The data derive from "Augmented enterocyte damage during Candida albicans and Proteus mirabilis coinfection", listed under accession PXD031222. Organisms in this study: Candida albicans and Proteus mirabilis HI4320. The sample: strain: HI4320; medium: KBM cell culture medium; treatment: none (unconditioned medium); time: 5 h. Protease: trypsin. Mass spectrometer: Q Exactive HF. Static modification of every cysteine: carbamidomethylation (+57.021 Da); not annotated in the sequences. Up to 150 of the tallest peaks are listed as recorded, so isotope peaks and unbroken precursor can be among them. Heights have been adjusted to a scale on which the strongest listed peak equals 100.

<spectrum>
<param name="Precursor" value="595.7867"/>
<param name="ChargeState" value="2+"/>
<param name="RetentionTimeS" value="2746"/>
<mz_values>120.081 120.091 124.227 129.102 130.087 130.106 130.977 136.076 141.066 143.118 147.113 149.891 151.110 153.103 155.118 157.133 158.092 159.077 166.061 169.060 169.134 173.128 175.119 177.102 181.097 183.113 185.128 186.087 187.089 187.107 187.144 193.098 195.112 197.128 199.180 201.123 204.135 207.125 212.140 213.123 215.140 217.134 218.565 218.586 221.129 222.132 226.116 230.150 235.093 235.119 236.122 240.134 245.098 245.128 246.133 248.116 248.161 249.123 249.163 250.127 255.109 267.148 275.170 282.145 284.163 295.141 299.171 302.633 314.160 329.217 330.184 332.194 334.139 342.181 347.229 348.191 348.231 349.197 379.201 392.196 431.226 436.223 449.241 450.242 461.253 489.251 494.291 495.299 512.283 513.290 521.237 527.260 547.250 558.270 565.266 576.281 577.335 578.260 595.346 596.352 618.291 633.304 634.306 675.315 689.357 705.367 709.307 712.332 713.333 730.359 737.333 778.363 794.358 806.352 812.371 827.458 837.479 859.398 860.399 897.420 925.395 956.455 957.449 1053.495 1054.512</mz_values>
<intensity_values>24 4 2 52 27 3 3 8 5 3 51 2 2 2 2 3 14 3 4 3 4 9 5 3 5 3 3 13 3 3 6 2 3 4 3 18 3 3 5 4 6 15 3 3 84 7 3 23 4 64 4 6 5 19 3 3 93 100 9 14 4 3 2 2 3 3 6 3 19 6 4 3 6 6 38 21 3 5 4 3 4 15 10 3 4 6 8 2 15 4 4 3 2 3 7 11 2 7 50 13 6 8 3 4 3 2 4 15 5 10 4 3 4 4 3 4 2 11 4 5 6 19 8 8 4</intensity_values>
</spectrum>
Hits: {"HPPFFEGMTK": "near certain"}
Modified residues: none
Elemental formula: C56H79N13O14S
Monoisotopic mass: 1189.5590 Da
Mass error: -0.1 ppm
Explained intensity: 41%
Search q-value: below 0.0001
Protein: Aconitate hydratase (acnA, B4EW11)
Observed mass: 1189.559 Da
Peak annotations: 147.113 y1 | 248.161 y2 | 379.201 y3 | 436.223 y4 | 565.266 y5 | 712.332 y6 | 859.398 y7 | 956.455 y8 | 527.260 y9(2+) | 235.119 b2 | 812.371 b7 | 129.102 y1-H2O | 130.087 y1-NH3 | 230.150 y2-H2O | 547.250 y5-H2O | 314.160 b3-H2O | 794.358 b7-H2O | 925.395 b8-H2O | 207.125 a2 | 334.139 int(FEG) | 342.181 int(PPF) | 392.196 int(PFF) | 489.251 int(PPFF) | 521.237 int(PFFE) | 578.260 int(PFFEG) | 618.291 int(PPFFE) | 675.315 int(PPFFEG) | 120.081 immonium F | 130.106 y1-H2O iso1 | 236.122 b2 iso1 | 249.163 y2 iso1 | 713.333 y6 iso1 | 860.399 y7 iso1
Likely interfering peptide: NALTTLPM(ox)GGAK/2 at m/z 595.32, with 186.087 b2 | 275.170 y3 | 299.171 b3 | 332.194 y4 | 576.281 y6